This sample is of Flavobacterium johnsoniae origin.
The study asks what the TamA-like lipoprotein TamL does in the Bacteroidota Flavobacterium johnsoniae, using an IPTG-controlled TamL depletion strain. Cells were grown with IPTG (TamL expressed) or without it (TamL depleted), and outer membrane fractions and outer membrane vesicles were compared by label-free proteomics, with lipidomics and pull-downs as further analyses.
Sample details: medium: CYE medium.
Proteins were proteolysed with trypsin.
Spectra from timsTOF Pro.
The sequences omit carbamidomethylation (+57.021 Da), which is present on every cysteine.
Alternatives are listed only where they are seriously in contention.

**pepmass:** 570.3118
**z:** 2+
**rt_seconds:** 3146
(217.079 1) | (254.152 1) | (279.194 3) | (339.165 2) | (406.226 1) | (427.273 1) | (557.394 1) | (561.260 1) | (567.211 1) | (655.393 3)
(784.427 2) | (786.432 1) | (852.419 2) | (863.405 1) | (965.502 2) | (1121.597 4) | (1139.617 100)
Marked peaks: y4++ = 279.194, b3 = 339.165, b7 = 852.419, b8 = 965.502, y3-NH3 = 427.273, y5-NH3 = 655.393, y6-NH3 = 784.427, precursor = 1139.617
Best hit: [-17.0265]-QLNEDLRIR
Chance of being right: 0.90
Theoretical neutral mass: 1138.6095 Da
Precursor error: -0.4 ppm
Share of listed intensity explained: 90%
Bonds covered: 4 of 8
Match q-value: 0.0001
Precursor neutral mass: 1138.609 Da
Stretches of unproven order: Q1-N3, E4-D5, L6-R7